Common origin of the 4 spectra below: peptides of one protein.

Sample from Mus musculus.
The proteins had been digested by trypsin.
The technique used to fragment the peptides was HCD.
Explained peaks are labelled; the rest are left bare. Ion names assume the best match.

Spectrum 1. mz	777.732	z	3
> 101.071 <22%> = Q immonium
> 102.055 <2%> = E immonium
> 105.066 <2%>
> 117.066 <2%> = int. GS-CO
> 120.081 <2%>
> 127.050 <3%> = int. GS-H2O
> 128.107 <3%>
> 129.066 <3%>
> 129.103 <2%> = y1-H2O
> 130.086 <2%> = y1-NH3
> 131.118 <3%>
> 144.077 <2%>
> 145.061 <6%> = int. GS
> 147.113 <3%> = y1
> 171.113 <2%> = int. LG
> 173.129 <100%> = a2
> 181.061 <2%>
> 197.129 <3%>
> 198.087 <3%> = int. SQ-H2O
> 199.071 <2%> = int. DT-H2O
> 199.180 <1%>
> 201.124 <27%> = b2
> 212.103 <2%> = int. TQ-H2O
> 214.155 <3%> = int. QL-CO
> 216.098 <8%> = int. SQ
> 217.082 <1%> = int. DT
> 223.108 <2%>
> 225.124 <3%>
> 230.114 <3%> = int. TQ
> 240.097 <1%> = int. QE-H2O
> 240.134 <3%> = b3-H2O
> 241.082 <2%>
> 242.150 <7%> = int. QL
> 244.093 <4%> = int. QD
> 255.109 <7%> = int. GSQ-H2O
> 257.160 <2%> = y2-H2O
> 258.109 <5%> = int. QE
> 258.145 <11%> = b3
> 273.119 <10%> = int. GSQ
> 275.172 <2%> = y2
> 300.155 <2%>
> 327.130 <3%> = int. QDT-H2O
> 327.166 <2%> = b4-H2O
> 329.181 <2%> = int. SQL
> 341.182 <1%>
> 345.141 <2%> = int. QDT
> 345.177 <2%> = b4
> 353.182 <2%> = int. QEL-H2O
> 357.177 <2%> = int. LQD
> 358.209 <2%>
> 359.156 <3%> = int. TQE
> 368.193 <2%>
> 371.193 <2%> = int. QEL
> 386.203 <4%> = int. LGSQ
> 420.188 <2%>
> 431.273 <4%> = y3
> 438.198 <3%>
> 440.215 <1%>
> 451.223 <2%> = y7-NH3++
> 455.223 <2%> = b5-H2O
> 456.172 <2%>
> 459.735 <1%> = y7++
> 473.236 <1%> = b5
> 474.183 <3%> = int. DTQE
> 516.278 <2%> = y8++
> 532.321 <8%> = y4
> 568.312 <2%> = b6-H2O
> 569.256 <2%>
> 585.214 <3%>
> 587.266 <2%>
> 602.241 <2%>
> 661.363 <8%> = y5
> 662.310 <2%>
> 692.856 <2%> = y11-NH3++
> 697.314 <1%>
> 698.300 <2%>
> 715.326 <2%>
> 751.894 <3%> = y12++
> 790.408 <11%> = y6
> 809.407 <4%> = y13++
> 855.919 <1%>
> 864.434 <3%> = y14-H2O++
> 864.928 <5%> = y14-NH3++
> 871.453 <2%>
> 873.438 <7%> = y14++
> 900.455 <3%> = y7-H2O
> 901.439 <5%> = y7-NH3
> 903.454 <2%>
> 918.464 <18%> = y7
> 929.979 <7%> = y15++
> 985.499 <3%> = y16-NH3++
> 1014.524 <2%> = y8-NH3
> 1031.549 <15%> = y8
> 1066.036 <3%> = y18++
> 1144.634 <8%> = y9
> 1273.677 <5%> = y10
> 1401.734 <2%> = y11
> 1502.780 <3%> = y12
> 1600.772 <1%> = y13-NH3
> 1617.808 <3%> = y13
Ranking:
* SLGSQLQDTQELLQEETRQK [0.99]

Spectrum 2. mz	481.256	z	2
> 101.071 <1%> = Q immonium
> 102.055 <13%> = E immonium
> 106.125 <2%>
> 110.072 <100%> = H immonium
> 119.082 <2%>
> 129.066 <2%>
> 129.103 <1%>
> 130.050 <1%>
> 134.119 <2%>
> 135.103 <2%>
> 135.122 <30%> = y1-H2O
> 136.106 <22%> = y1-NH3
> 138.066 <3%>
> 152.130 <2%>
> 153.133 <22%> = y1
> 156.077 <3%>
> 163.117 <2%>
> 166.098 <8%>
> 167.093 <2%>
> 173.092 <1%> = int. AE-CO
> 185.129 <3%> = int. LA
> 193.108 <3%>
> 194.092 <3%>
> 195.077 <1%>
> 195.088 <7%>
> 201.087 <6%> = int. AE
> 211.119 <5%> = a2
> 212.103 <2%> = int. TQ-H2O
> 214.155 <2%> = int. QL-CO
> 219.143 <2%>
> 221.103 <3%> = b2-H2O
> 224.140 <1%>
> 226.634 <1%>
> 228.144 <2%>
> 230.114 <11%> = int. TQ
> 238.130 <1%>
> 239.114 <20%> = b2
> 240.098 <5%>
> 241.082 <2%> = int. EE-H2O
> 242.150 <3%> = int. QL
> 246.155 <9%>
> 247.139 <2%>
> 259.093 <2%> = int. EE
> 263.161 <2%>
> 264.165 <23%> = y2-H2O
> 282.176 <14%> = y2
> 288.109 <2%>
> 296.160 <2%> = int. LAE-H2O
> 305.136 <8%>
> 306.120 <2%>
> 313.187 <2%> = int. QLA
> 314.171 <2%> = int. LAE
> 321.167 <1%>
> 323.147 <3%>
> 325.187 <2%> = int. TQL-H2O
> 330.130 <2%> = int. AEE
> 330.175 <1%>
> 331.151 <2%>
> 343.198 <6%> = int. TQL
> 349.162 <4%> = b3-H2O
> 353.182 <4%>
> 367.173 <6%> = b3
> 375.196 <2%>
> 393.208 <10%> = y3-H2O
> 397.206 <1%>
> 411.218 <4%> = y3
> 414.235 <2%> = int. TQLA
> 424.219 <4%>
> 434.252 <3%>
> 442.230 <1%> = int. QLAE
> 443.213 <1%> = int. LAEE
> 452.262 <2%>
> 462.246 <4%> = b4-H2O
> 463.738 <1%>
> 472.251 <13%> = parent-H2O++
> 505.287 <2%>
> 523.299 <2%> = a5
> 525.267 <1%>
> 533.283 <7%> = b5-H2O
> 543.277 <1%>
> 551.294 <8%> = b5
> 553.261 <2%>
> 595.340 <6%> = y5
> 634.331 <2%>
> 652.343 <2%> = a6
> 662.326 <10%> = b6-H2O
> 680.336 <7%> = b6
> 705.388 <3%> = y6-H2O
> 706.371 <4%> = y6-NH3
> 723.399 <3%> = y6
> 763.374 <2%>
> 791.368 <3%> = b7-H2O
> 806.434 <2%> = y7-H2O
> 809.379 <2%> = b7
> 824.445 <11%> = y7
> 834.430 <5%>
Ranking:
* HTQLAEEK(+6) [0.99]

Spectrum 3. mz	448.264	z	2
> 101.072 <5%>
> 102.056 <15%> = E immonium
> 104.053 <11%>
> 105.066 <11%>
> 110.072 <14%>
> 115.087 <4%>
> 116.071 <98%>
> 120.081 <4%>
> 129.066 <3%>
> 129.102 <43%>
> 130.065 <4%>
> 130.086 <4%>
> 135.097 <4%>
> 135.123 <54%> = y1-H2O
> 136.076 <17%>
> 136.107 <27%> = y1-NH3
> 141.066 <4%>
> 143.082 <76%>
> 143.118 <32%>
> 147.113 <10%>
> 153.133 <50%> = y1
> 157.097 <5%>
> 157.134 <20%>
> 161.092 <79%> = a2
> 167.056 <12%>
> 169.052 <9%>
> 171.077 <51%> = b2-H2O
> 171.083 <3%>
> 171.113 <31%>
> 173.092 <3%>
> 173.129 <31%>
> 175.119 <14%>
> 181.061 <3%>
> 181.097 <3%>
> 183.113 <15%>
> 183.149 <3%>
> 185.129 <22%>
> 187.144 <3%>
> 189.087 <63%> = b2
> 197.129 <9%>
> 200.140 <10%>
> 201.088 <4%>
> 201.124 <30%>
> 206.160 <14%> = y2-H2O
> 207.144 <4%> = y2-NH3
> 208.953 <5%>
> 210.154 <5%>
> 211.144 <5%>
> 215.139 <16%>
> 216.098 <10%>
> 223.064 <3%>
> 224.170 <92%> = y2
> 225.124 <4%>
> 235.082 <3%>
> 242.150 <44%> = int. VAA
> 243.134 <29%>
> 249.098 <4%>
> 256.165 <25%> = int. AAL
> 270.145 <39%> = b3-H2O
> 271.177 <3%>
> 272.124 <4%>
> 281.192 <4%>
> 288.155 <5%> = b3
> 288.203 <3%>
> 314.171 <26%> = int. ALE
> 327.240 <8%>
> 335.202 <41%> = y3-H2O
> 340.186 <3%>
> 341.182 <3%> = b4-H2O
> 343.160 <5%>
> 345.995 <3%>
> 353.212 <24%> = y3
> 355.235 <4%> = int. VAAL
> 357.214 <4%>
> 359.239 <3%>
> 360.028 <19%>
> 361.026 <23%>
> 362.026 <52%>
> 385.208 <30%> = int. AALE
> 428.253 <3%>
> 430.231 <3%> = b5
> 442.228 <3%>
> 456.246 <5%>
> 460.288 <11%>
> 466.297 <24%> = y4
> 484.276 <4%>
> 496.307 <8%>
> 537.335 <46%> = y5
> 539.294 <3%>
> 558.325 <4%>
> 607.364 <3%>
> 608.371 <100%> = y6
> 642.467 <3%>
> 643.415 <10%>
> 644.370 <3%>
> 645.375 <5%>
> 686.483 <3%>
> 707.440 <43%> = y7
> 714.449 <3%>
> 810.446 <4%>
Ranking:
* STVAALEAK(+6) [0.99]

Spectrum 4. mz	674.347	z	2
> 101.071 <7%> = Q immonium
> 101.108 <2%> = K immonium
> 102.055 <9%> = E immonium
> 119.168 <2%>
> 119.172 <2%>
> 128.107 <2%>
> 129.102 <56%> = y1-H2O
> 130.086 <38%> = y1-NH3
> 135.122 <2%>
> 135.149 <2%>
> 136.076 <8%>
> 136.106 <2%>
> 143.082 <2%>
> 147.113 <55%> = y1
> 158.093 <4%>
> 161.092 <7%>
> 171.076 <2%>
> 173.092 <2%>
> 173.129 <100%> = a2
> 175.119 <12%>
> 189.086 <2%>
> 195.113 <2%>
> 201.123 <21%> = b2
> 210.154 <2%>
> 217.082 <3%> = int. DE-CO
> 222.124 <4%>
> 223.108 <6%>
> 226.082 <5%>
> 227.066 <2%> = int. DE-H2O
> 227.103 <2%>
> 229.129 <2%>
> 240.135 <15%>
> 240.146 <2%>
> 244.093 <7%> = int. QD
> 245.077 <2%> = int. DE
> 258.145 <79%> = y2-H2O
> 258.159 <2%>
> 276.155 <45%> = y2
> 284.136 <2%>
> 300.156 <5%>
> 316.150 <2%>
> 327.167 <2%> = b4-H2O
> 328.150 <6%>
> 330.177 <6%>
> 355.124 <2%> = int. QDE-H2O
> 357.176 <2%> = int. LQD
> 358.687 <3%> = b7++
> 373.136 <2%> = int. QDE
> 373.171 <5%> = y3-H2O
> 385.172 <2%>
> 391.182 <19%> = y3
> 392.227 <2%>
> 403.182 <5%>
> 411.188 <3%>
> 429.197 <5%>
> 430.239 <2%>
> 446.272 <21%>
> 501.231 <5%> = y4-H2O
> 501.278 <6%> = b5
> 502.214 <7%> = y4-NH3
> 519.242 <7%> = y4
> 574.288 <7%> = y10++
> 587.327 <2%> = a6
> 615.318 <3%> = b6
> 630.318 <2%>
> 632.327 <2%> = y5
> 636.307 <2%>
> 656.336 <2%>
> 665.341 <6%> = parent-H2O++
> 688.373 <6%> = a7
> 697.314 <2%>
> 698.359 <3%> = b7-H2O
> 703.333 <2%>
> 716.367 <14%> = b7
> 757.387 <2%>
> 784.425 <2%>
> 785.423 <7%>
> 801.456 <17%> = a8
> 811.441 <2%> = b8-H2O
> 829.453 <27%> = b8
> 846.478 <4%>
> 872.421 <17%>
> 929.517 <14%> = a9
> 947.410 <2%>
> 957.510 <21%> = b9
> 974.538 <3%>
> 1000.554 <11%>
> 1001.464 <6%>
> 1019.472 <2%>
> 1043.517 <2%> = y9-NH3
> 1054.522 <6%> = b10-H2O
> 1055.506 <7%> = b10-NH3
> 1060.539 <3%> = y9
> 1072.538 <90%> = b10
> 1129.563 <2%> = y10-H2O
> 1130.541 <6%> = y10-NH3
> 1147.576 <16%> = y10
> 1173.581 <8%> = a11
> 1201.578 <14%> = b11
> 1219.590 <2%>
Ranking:
* SLSGRNTLQDEK [0.99]

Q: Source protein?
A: Myosin-11 (Myh11, O08638).